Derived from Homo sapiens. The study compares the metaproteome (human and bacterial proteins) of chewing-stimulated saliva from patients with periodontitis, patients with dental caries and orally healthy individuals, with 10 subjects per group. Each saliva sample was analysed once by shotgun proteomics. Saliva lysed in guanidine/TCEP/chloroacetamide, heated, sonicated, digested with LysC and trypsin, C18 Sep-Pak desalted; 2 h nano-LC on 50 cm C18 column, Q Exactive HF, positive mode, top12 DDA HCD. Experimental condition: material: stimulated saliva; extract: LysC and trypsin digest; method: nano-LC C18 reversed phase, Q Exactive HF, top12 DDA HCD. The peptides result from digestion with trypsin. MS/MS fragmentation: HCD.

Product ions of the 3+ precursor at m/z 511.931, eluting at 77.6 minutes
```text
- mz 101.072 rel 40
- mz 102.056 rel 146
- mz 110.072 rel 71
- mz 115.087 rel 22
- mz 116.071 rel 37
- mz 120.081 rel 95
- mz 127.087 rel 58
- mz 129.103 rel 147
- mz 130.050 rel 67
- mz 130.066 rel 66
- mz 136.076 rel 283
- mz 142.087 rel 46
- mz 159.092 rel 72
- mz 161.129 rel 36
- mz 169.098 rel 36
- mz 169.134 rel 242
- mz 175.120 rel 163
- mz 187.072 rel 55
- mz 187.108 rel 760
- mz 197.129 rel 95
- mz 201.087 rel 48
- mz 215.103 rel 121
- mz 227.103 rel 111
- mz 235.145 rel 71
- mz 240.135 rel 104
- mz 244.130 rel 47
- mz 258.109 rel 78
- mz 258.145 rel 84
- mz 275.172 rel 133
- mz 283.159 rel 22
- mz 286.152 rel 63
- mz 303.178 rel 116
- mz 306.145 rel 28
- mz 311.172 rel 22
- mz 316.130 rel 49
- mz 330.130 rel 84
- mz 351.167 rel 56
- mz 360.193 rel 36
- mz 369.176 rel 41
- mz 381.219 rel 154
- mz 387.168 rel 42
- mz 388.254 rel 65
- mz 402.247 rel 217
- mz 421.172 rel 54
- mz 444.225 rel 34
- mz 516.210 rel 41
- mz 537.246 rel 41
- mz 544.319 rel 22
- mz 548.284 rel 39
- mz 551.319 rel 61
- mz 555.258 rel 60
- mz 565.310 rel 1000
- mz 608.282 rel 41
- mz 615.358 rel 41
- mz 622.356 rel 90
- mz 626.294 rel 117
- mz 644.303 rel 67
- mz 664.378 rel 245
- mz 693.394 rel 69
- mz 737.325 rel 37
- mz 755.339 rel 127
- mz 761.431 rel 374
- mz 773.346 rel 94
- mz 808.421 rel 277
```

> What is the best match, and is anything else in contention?
Q[Deamidated]KWEAEPVYVQR (confidence 0.99)

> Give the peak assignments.
imm. Q (101.072), a1 (102.056), imm. Y (136.076), imm. W (159.092), internal-PV-CO (169.134), y1 (175.120), internal-PV (197.129), internal-EA (201.087), internal-EP (227.103), b2-H2O (240.135), b2 (258.145), y4 2+ (283.159), y2-NH3 (286.152), y2 (303.178), internal-WE (316.130), internal-EAE (330.130), internal-PVY (360.193), y6 2+ (381.219), internal-WEA (387.168), y3 (402.247), b3 (444.225), internal-WEAE (516.210), y4-NH3 (548.284), b4-H2O (555.258), y4 (565.310), b5-H2O (626.294), b5 (644.303), y5 (664.378), b6-H2O (755.339), y6 (761.431), b6 (773.346)